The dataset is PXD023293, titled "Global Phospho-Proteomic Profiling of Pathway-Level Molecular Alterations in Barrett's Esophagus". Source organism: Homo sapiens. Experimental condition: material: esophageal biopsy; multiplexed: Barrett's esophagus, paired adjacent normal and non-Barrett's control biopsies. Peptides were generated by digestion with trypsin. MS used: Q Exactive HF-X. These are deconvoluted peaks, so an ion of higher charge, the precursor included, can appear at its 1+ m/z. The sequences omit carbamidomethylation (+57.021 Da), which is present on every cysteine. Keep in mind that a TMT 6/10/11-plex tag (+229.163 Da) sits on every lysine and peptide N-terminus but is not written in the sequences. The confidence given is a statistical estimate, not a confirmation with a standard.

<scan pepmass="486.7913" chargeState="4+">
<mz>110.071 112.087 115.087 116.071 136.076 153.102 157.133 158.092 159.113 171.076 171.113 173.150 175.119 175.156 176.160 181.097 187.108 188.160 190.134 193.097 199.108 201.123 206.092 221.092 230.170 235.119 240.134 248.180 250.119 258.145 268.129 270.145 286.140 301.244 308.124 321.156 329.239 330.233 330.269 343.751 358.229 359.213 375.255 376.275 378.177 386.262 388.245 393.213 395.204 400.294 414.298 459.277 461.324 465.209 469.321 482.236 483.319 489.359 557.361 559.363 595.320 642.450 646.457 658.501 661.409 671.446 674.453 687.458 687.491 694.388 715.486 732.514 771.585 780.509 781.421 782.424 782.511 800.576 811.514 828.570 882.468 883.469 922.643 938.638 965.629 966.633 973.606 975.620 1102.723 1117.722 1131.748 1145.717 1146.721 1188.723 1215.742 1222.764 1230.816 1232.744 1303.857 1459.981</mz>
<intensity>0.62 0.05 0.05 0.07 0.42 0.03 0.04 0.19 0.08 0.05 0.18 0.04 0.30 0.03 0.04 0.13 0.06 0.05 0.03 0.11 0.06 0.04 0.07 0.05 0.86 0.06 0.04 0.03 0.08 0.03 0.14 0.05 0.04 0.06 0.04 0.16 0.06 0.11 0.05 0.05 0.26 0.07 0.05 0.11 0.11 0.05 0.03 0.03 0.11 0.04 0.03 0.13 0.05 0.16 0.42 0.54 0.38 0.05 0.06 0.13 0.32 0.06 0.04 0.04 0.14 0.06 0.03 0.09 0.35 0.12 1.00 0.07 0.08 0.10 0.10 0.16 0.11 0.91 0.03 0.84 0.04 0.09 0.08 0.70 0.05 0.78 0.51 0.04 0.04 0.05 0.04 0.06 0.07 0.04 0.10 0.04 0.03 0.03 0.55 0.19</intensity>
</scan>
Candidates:
1. QKIHPTSVISGYR, high
Molecular formula: C82[13C]8H148N22[15N]2O23
Calculated monoisotopic mass: 1943.1358 Da
Share of listed intensity explained: 59%
Cleavages seen: 11 of 12
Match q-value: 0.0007
Protein: T-complex protein 1 subunit alpha (TCP1, P17987)
Position in protein: 110-122
Protein's organism: Homo sapiens
Ions assigned:
mz,ion
110.07,H immonium
112.09,R-NH3 immonium
136.08,Y immonium
158.09,y1-NH3
159.11,internal SV-CO
171.11,internal PT-CO
175.12,y1
181.10,internal PT-H2O
187.11,internal SV
193.10,internal GY-CO
199.11,internal PT
201.12,internal IS
221.09,internal GY
230.17,cleaved tag
235.12,internal HP
240.13,internal ISG-H2O
258.15,internal ISG
268.13,internal PTS-H2O
286.14,internal PTS
308.12,internal SGY
321.16,y2-NH3
330.23,a1
358.23,b1
378.18,y3-NH3
395.20,y3
465.21,y4-NH3
482.24,y4
483.32,b4++
595.32,y5
687.49,a2
694.39,y6
715.49,b2
781.42,y7
800.58,a3
828.57,b3
882.47,y8
965.63,b4
1145.72,b6-H2O
1146.72,b6-H2O iso1
1232.74,b7-H2O